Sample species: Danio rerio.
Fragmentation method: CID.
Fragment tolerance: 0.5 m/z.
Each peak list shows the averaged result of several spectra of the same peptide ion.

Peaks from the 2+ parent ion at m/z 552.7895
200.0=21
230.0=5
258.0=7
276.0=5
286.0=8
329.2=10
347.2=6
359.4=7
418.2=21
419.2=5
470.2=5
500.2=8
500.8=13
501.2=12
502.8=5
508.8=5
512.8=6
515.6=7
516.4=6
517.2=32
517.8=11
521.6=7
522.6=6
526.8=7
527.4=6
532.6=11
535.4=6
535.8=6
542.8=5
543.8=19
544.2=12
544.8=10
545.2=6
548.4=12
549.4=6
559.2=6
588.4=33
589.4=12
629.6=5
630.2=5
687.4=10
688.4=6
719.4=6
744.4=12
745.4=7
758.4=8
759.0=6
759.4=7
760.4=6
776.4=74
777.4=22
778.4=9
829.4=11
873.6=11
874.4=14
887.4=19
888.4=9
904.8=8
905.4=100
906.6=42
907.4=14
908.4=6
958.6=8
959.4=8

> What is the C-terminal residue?
K, lysine.

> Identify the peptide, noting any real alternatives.
AKEGMAVAAEK, 0.99

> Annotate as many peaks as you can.
200.0 -> b2, 276.0 -> y2, 329.2 -> b3, 347.2 -> y3, 418.2 -> y4, 419.2 -> y4 13C, 500.2 -> b5-NH3 or y5-NH3, 517.2 -> y5 or b5, 543.8 -> precursor-H2O++, 588.4 -> y6, 589.4 -> y6 13C, 687.4 -> b7, 719.4 -> y7, 776.4 -> y8, 777.4 -> y8 13C, 829.4 -> b9, 887.4 -> y9-H2O, 905.4 -> y9, 906.6 -> y9 13C